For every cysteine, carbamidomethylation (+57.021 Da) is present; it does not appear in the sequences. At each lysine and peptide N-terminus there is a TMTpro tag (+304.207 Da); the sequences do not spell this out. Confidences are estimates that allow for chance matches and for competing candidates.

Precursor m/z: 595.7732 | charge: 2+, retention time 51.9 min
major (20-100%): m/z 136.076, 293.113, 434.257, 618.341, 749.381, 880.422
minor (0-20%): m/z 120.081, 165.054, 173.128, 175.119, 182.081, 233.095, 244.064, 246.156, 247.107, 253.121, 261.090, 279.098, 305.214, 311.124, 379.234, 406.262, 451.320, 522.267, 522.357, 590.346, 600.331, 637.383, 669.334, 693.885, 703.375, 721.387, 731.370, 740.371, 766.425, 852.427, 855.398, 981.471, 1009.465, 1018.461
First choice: EPSMMEY
Confidence: very strong, 98%
Mods: only the fixed ones | Intensity explained: 76% | Cleavages seen: 5 of 6 | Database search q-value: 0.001 | Protein: Cytoplasmic FMR1-interacting protein 2 (Cyfip2, Q5SQX6) | Protein's organism: Mus musculus | Observed mass: 1189.532 Da | Order taken from the database: P2-S3
Assigned peaks: y1 = 182.081; y2 = 311.124; b1 = 434.257; b3 = 618.341; b4 = 749.381; b5 = 880.422; b6 = 1009.465; y2-H2O = 293.113; b3-H2O = 600.331; b4-H2O = 731.370; a1 = 406.262; a3 = 590.346; a4 = 721.387; a5 = 852.427; a6 = 981.471; int ME-CO = 233.095; int ME = 261.090; immonium Y = 136.076; whole tag = 305.214

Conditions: Taxonomy: Mus musculus. Experimental condition: extract: streptavidin-enriched biotinylated proteins; fraction: fraction 2. The proteins underwent trypsin digestion. Fragmentation type: HCD.